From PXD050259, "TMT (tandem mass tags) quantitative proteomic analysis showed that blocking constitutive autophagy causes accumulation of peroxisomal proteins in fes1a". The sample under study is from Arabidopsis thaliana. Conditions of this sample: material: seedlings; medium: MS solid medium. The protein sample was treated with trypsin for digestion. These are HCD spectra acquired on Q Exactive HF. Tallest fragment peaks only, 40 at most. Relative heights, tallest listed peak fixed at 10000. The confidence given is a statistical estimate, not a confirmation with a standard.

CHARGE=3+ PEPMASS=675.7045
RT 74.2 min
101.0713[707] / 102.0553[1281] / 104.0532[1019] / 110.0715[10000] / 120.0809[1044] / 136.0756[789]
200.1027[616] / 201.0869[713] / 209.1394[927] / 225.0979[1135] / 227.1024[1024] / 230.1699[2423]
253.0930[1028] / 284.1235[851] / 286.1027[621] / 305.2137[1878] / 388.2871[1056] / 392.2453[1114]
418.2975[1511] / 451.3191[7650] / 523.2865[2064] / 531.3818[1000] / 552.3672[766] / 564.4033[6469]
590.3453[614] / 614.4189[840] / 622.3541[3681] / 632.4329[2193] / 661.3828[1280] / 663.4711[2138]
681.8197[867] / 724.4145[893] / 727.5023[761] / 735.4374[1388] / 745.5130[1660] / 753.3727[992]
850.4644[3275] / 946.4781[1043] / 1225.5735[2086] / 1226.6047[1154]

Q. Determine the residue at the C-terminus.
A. Lysine, symbol K.

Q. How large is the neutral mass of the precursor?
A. 2024.092 Da, i.e. (m/z − 1.00728) × 3.

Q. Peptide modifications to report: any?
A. Affirmative: a TMTpro tag on the N-terminus and a TMTpro tag on K12.

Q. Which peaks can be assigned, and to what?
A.
m/z 451.3191: y1
m/z 564.4033: y2
m/z 663.4711: y3
m/z 392.2453: b1
m/z 523.2865: b2
m/z 622.3541: b3
m/z 735.4374: b4
m/z 850.4644: b5
m/z 1225.5735: b8
m/z 681.8197: b9^2
m/z 225.0979: internal DH-CO
m/z 253.0930: internal DH
m/z 102.0553: immonium E
m/z 104.0532: immonium M
m/z 110.0715: immonium H
m/z 305.2137: cleaved tag

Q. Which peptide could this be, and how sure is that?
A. (tmtpro)-SMVIDMEDHVLK(tmtpro)
Assignment confidence: 0.99